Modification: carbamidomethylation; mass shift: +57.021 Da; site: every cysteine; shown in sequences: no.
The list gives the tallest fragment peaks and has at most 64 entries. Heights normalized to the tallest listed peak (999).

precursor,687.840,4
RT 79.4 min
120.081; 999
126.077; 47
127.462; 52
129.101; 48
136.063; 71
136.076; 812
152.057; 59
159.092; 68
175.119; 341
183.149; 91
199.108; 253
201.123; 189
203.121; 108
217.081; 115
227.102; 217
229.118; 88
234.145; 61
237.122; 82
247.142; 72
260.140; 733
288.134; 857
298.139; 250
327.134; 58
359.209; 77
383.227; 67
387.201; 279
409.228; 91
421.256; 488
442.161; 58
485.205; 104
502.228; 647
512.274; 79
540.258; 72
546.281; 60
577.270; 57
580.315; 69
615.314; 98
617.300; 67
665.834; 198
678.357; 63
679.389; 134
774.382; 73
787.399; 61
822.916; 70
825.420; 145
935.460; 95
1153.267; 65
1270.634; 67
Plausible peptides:
1. (+26.02)-NFVDLYTPEALEPHRDFAADFVR, 90%
Share of listed intensity explained: 80% | Bond coverage: 11 of 22 | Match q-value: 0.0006 | Protein: Ice nucleation protein (PROFUN_00189, A0A2P6P0Y4) | Observed mass: 2747.331 Da | Order not fixed by the main ion series: N1-F2, Y6-T7, P8-E12, H14-D16, A18-D20, F21-V22
Assignments: {"120.081": "Imm-F", "136.076": "Imm-Y", "175.119": "y1", "199.108": "internal-TP", "201.123": "internal-DL-CO", "227.102": "internal-PE", "229.118": "internal-DL", "247.142": "internal-FV", "260.140": "a2", "288.134": "b2", "298.139": "internal-PEA", "359.209": "a3", "387.201": "b3", "421.256": "y3", "485.205": "b4-NH3", "502.228": "b4", "540.258": "y9-NH3^2", "615.314": "b5", "617.300": "y10^2", "665.834": "y11^2", "678.357": "y6", "825.420": "y7", "935.460": "y16^2"}

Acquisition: The digesting enzyme was trypsin. Spectra from Q Exactive HF.